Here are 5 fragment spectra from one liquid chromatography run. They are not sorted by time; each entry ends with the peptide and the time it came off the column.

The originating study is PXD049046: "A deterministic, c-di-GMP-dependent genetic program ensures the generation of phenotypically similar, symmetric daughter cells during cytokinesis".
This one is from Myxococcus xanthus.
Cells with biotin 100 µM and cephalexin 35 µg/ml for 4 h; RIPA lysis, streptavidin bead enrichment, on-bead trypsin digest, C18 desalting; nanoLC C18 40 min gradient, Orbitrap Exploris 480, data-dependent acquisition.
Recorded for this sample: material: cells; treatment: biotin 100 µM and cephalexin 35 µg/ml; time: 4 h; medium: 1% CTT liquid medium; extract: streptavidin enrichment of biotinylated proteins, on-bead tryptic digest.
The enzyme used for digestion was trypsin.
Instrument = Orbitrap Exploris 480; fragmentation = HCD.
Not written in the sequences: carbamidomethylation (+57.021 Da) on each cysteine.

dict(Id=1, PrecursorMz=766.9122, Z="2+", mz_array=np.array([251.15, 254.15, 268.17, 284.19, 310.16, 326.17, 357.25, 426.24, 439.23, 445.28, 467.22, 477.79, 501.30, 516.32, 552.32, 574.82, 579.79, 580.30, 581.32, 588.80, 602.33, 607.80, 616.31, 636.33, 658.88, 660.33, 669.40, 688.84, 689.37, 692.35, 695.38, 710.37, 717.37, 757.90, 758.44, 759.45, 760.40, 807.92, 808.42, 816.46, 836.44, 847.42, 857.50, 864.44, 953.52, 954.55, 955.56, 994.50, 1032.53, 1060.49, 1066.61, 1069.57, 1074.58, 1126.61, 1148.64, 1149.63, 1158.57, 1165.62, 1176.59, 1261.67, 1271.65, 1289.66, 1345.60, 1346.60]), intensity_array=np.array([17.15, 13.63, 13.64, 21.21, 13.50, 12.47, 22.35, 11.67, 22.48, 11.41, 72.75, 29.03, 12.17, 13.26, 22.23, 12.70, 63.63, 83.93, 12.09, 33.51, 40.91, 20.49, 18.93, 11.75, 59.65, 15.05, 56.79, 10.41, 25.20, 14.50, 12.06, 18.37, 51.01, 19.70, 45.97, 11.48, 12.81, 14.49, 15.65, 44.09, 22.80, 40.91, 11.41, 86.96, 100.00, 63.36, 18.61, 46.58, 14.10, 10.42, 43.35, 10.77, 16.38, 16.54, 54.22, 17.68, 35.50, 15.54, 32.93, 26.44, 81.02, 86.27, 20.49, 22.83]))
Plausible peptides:
1) TDLHLHFPAGSIPK 0.99
Peak assignments:
int(LH)	251.15
y3	357.25
int(PAGSI)	426.24
a4	439.23
b4	467.22
y5	501.30
a5	552.32
b11-H2O^2	579.79
b5	580.30
b11^2	588.80
y11^2	602.33
b12-H2O^2	636.33
y12^2	658.88
y7	669.40
a6	689.37
b6	717.37
prec-H2O^2	757.90
y8	816.46
a7	836.44
b7	864.44
y9	953.52
b9	1032.53
y10	1066.61
b11-H2O	1158.57
b11	1176.59
a12	1261.67
b12-H2O	1271.65
b12	1289.66
Recorded at 24.0 min

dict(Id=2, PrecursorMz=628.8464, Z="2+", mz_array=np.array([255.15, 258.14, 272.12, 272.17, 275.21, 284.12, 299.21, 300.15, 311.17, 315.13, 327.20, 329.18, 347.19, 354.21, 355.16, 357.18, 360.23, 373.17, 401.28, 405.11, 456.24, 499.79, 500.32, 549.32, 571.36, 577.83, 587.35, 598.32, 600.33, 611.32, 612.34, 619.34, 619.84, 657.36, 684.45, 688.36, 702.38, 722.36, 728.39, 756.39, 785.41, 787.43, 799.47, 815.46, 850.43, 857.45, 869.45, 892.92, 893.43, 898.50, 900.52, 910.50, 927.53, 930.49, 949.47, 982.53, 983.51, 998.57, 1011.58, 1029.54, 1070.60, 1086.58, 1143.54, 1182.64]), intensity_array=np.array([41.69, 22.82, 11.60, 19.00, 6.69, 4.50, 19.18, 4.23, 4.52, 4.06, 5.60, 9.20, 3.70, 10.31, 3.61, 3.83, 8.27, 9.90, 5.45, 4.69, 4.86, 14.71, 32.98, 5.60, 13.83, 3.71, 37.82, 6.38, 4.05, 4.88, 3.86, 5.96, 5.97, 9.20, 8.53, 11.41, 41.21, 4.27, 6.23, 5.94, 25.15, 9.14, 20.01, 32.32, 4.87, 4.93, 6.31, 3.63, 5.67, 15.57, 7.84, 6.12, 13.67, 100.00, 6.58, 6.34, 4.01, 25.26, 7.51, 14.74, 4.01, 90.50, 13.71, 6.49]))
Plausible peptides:
1) AVGVDLDGELLR 0.99
Peak assignments:
int(GVD)	272.12
a4	299.21
int(GEL)	300.15
b4	327.20
y3	401.28
y5	587.35
prec-H2O^2	619.84
y6	702.38
y7	815.46
y8	930.49
y10	1086.58
Further peaks fit a co-eluting peptide: VFLLGAGPGVAEK, 2+, precursor 629.37. Ions: y3 347.19, y7 657.36, y8 728.39, y9 785.41, y10 898.50, y11 1011.58
Recorded at 25.8 min

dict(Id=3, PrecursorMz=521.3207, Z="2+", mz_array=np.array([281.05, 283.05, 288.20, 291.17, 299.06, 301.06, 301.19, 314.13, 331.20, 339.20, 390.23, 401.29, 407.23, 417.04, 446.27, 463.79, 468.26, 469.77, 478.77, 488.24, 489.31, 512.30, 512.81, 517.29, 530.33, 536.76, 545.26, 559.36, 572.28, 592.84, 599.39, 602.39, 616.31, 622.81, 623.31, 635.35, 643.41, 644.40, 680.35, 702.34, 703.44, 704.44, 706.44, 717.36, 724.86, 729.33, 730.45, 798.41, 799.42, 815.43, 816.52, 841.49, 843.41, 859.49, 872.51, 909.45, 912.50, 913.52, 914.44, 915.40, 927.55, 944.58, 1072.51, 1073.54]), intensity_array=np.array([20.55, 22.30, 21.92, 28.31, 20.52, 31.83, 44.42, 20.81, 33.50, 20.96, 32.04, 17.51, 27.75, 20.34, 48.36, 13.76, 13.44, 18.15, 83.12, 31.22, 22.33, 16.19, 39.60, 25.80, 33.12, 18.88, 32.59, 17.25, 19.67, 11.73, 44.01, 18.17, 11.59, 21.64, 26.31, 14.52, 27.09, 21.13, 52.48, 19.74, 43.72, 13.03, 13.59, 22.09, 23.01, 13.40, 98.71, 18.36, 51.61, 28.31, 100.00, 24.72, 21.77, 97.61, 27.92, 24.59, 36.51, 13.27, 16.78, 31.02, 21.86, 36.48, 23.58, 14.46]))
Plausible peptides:
1) PQLTLVVGSK 0.99
Peak assignments:
y3	291.17
b3	339.20
y4	390.23
y9-H2O^2	463.79
y5	489.31
prec-NH3^2	512.81
y6	602.39
y7	703.44
y8	816.52
y9-NH3	927.55
y9	944.58
Further peaks fit a co-eluting peptide: SPESLELIR, 2+, precursor 522.29. Ions: y2 288.20, b3 314.13, y3 401.29, y4 530.33, y5 643.41, y6 730.45, y7 859.49
Recorded at 20.8 min

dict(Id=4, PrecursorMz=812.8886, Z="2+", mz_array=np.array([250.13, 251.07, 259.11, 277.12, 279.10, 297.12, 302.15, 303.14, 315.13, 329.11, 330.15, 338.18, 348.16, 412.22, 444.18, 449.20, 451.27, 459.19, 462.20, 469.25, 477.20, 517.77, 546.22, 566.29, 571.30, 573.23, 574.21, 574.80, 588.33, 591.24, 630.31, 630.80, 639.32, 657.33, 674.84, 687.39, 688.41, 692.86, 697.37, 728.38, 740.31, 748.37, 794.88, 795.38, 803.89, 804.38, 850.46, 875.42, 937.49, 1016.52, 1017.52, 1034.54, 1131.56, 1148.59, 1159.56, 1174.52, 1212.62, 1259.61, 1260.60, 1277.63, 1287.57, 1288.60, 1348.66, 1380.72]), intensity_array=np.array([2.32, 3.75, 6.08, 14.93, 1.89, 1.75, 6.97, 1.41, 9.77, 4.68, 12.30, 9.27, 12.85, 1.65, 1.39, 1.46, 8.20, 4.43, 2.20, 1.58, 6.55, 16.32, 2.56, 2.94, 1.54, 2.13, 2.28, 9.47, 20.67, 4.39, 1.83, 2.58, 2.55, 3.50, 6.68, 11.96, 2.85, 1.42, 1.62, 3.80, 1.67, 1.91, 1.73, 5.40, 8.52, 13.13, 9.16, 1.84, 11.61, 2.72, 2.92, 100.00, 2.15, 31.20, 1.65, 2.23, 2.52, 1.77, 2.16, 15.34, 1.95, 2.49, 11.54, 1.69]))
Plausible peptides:
1) EFAENPSYVHLYR 0.99
Peak assignments:
b2-H2O	259.11
b2	277.12
int(AEN-H2O)	297.12
int(AEN)	315.13
b3-H2O	330.15
y2	338.18
b3	348.16
a4	449.20
y3	451.27
b4-H2O	459.19
int(FAEN)	462.20
y7^2	469.25
b4	477.20
y8^2	517.77
y9-NH3^2	566.29
y4-NH3	571.30
b5-H2O	573.23
b5-NH3	574.21
y9^2	574.80
y4	588.33
b5	591.24
y10-H2O^2	630.31
y10-NH3^2	630.80
y10^2	639.32
y11^2	674.84
y5	687.39
int(PSYVHL)	697.37
y12^2	748.37
prec-H2O^2	803.89
prec-NH3^2	804.38
y6	850.46
y7	937.49
y8-H2O	1016.52
y8-NH3	1017.52
y8	1034.54
y9-NH3	1131.56
y9	1148.59
b10	1174.52
y10-H2O	1259.61
y10-NH3	1260.60
y10	1277.63
y11	1348.66
Recorded at 20.6 min

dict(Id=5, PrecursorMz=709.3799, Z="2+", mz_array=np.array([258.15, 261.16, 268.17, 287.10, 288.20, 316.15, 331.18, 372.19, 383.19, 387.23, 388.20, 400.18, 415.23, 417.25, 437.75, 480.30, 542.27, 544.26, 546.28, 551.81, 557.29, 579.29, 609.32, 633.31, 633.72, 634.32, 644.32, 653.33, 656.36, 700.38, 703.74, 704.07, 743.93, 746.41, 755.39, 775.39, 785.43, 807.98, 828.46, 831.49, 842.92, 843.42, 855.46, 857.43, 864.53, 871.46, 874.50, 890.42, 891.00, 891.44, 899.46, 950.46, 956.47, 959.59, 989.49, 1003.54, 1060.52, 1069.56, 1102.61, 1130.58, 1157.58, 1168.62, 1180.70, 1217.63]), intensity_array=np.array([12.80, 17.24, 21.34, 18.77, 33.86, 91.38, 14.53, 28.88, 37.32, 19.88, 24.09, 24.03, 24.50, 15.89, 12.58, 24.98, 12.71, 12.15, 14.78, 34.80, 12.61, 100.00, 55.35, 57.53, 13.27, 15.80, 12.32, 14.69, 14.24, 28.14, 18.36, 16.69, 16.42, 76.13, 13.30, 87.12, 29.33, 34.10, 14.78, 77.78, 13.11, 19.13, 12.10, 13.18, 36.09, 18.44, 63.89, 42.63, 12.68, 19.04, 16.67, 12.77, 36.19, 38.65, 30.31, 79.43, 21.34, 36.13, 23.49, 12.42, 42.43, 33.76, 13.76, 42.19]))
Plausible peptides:
1) SLDVEKLSEELR 0.99
Peak assignments:
y2	288.20
b3	316.15
a4	387.23
b4	415.23
y3	417.25
y7^2	437.75
b5	544.26
y4	546.28
y9^2	551.81
y10^2	609.32
y5	633.31
prec-H2O^2	700.38
y6	746.41
b7	785.43
y7	874.50
y8	1003.54
y9	1102.61
b10	1130.58
y10	1217.63
Further peaks fit a co-eluting peptide: GGDGILKEGEIVKGTVVQVTK, 3+, precursor 709.74. Ions: b4 287.10, b5 400.18, y8 831.49, b10 956.47, y9 959.59, b11 1069.56, b12 1168.62
Recorded at 25.7 min